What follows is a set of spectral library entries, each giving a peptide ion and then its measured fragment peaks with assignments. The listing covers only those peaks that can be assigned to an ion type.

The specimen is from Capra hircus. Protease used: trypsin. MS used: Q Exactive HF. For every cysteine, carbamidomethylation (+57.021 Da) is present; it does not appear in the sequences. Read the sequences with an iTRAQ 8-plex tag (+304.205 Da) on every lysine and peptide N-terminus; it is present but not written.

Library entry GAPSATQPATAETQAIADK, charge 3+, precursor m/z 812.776
101.07 20 Imm-Q
155.08 7 int(AT-H2O)
169.10 23 int(AP)
173.09 18 int(AT)
201.09 8 int(AE)
212.10 7 int(TQ-H2O)
226.12 6 int(QP)
230.11 23 int(TQ)
252.13 43 int(PAT-H2O)
270.14 25 int(PAT)
284.12 6 int(TAE-H2O)
301.15 13 int(ATQ)
302.13 8 int(TAE)
305.21 13 intact tag
362.23 25 b1
405.27 21 a2
433.27 89 b2
451.31 51 y1
470.22 13 int(PATAE)
485.24 6 int(PSATQ)
566.34 25 y2
599.34 9 b4-H2O
617.35 17 b4
637.38 48 y3
660.40 8 a5
670.38 6 b5-H2O
688.39 32 b5
750.46 24 y4
771.43 16 b6-H2O
789.44 25 b6
821.50 21 y5
889.50 14 a7
899.49 17 b7-H2O
917.50 100 b7
1050.60 8 y7
1085.59 10 b9
Estimated confidence: firm, 99%